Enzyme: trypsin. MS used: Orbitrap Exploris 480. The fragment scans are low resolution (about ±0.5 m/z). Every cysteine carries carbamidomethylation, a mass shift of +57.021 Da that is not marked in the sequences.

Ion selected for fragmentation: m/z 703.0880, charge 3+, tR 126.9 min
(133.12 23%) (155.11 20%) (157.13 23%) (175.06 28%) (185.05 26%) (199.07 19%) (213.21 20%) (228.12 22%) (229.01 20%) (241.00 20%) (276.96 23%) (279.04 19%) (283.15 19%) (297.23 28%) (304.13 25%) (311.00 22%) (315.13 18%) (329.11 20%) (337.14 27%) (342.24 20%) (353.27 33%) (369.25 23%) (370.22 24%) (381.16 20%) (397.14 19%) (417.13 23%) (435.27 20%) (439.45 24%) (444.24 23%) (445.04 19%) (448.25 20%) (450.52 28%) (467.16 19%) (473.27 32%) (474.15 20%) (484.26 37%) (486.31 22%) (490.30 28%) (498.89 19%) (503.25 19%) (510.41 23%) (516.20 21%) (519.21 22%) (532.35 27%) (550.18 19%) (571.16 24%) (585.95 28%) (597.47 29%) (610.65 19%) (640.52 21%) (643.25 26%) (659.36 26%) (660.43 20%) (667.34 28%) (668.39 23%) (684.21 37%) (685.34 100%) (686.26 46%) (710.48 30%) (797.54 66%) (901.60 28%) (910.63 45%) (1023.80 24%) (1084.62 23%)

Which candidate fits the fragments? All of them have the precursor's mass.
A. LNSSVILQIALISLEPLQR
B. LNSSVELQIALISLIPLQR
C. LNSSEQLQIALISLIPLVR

The answer is LNSSEQLQIALISLIPLVR, option C. b and y ions matched to peaks: 3 for A, 4 for B and 12 for C.

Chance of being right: 99%
Labelled peaks:
m/z 175.06: y1
m/z 484.26: y4
m/z 597.47: y5
m/z 710.48: y6
m/z 797.54: y7
m/z 910.63: y8
m/z 1023.80: y9
m/z 228.12: b2
m/z 315.13: b3
m/z 659.36: b6
m/z 1084.62: b10
m/z 157.13: y1-18
m/z 369.25: y3-18
m/z 370.22: y3-17